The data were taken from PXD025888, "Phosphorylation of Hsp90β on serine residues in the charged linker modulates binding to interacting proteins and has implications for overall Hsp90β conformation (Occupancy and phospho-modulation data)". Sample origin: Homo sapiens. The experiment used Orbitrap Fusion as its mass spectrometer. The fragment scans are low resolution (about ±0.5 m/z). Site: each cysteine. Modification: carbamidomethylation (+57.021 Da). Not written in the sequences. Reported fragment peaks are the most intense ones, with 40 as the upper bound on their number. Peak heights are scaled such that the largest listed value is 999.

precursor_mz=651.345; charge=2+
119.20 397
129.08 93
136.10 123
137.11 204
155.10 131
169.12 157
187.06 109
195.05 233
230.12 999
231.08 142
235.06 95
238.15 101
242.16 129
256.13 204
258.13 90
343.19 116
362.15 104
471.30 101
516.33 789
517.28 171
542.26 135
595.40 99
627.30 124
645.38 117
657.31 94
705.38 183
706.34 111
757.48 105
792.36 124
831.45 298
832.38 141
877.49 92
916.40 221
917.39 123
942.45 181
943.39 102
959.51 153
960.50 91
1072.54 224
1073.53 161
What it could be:
  TQIQSVEPYTK(+8) [confident, 99%]
Modified residues: a heavy SILAC label on K11; Intensity explained: 63%; Protein: Signal transducer and activator of transcription 3 (STAT3, P40763); Location: 632-642; Precursor neutral mass: 1300.675 Da; Order not fixed by the main ion series: T1-Q2, S5-V6, P8-Y9
Fragment matches: 136.10: imm. Y | 137.11: y1-H2O | 155.10: y1 | 230.12: b2 | 238.15: y2-H2O | 256.13: y2 | 343.19: b3 | 471.30: b4 | 516.33: y4 | 517.28: y4 13C | 627.30: y5-H2O | 645.38: y5 | 657.31: b6 | 831.45: y7 | 832.38: y7 13C | 942.45: y8-NH3 | 943.39: y8-NH3 13C | 959.51: y8 | 960.50: y8 13C | 1072.54: y9 | 1073.53: y9 13C